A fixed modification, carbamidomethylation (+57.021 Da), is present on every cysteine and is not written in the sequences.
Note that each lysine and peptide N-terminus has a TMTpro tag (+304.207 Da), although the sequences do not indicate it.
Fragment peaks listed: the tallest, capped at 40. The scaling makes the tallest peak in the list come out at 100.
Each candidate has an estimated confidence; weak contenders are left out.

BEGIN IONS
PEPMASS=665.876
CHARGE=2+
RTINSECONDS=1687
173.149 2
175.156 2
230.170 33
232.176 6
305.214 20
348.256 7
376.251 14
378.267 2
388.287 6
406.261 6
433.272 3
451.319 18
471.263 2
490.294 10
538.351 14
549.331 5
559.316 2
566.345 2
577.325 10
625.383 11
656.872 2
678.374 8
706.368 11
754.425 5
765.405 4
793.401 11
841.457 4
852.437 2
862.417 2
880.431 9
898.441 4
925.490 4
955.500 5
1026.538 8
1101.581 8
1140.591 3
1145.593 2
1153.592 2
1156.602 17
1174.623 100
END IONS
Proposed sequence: ANSESSK, 99%
PTMs: only the fixed ones
Calculated mass: 1329.7385 Da
Explained intensity: 45%
From protein: Wings apart-like protein homolog (Wapl, Q65Z40)
Position in protein: 333-339
Order not fixed by the main ion series: none
Peaks accounted for: 305.214: intact tag; 348.256: a1; 376.251: b1; 451.319: y1; 490.294: b2; 538.351: y2; 549.331: a3; 559.316: b3-H2O; 577.325: b3; 625.383: y3; 656.872: p-H2O 2+; 678.374: a4; 706.368: b4; 754.425: y4; 765.405: a5; 793.401: b5; 841.457: y5; 852.437: a6; 862.417: b6-H2O; 880.431: b6; 955.500: y6

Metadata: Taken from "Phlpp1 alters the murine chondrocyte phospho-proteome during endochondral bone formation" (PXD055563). Biological source: Mus musculus. The digesting enzyme was trypsin. The mass spectrometer used for acquisition was Orbitrap Fusion Lumos.